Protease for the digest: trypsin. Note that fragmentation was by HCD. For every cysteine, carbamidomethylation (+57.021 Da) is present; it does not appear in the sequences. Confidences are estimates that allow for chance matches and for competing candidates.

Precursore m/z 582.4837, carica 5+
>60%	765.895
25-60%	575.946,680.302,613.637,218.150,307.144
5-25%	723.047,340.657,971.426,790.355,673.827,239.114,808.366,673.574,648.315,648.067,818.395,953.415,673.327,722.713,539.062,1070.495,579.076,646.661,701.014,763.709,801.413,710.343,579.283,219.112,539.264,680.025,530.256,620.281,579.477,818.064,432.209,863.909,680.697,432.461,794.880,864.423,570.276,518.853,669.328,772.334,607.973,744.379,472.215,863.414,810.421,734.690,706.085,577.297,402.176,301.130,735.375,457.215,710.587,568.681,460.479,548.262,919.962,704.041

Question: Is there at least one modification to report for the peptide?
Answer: Modifications to report: none.

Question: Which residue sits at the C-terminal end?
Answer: K, lysine.

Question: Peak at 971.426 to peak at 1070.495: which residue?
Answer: The two peaks differ by 99.069; this matches valine (V), residue mass 99.068.

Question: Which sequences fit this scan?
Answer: {"AFTHYSTYVLHERAHTGEKPFECK": "99%"}

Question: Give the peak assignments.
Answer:
575.95 y14 3+
680.30 y5
613.64 y15 3+
307.14 y2
340.66 y5 2+
971.43 b8
790.36 b7-H2O
239.11 internal TH
808.37 b7
818.40 y20 3+ isotope
953.42 b8-H2O
1070.50 b9
579.08 p-NH3 5+
646.66 y16 3+
763.71 y19 3+
219.11 b2
539.26 y9-H2O 2+
530.26 y13 3+
620.28 b5
818.06 y20 3+
863.91 y14 2+ isotope
794.88 y13 2+
863.41 y14 2+
734.69 y18 3+
402.18 internal THY
301.13 internal HY
457.22 b4
548.26 y9 2+
919.96 y15 2+

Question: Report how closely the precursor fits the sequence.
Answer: A theoretical m/z of 582.4825 puts the error at +2.0 ppm.